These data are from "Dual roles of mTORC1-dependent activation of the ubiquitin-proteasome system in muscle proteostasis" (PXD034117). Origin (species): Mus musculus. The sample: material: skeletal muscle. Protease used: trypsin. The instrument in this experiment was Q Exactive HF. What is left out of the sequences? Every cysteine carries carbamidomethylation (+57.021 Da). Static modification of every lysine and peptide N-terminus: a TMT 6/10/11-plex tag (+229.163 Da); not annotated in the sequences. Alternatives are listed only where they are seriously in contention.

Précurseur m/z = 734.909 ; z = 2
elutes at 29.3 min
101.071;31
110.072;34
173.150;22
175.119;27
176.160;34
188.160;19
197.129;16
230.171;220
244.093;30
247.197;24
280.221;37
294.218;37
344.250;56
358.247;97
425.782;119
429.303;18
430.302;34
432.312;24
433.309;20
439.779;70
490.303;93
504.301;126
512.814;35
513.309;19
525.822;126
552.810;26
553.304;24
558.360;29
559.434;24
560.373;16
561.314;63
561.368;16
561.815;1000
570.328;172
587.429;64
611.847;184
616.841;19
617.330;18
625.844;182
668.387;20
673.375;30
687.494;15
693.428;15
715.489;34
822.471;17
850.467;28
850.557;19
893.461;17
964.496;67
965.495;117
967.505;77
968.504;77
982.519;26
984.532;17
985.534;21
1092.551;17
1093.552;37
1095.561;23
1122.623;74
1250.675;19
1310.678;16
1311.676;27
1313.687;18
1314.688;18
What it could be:
1) KQYEDQLS | 80%
Peak assignments: 587.429 = b1 +K; 715.489 = b2 +Q; 504.301 = b4 2+ +YE; 1122.623 = b5 +D; 561.815 = b5 2+; 1250.675 = b6 +Q; 625.844 = b6 2+; 552.810 = b5-H2O 2+; 553.304 = b5-NH3 2+; 616.841 = b6-H2O 2+; 617.330 = b6-NH3 2+; 673.375 = b7-H2O 2+; 559.434 = a1; 687.494 = a2; 850.557 = a3; 244.093 = internal DQ; 101.071 = immonium Q; 230.171 = cleaved tag